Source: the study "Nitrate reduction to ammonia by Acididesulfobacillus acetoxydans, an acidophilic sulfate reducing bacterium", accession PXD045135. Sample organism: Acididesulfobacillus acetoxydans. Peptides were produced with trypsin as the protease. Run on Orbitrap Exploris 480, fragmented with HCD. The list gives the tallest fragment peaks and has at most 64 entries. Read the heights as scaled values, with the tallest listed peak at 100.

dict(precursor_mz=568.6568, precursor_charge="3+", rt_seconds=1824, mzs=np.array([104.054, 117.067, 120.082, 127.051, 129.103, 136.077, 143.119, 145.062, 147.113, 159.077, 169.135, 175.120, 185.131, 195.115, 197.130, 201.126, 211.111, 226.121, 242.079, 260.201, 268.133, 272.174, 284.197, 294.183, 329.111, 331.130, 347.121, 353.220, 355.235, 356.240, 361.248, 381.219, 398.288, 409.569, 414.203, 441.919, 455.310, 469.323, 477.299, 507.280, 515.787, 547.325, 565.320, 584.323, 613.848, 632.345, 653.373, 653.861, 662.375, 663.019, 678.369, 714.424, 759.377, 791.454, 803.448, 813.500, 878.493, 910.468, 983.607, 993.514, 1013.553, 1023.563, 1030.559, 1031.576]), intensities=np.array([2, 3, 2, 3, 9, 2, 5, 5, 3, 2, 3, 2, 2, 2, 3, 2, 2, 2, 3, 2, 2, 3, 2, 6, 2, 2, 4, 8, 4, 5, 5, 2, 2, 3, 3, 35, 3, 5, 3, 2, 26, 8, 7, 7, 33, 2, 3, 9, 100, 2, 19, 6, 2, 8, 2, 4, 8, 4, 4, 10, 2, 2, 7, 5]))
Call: [Glu->pyro-Glu]-EVGLPPVPQMVFRPR
Certainty: 0.65
Interpreted peaks: 104.054 is M immonium, 120.082 is F immonium, 169.135 is internal-PV-CO, 175.120 is y1, 195.115 is internal-PP, 197.130 is internal-PV, 211.111 is b2, 226.121 is internal-PQ, 268.133 is b3, 272.174 is y2, 294.183 is internal-PPV, 353.220 is a4, 381.219 is b4, 507.280 is y8-NH3++, 515.787 is y8++, 565.320 is y9++, 613.848 is y10++, 653.861 is y11-NH3++, 662.375 is y11++, 1013.553 is y8-NH3, 1030.559 is b10